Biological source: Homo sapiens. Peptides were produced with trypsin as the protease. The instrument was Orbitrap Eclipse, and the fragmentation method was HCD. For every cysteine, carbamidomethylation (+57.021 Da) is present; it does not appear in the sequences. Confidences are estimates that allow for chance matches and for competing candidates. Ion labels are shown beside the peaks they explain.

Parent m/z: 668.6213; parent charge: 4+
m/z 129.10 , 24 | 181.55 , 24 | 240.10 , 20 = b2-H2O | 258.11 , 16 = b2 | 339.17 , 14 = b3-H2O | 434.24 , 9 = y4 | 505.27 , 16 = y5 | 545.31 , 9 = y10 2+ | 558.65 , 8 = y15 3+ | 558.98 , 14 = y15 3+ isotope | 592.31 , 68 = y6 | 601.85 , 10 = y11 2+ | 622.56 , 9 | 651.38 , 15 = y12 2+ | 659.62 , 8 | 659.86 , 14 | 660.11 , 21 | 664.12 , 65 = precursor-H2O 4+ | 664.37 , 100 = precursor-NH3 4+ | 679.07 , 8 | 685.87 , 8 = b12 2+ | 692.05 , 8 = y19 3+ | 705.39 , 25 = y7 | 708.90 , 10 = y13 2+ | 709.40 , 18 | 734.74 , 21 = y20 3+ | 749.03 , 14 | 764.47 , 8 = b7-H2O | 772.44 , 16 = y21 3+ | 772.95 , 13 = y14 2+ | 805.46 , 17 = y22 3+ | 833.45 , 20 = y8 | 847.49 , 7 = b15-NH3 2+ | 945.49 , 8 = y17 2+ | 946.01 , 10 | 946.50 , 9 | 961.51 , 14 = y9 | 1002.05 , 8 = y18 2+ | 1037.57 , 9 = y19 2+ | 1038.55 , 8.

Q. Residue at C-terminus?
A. Arginine, i.e. R.

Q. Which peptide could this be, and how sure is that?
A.
- EQVLKALSEEKDVLKQQLSAATSR, 0.99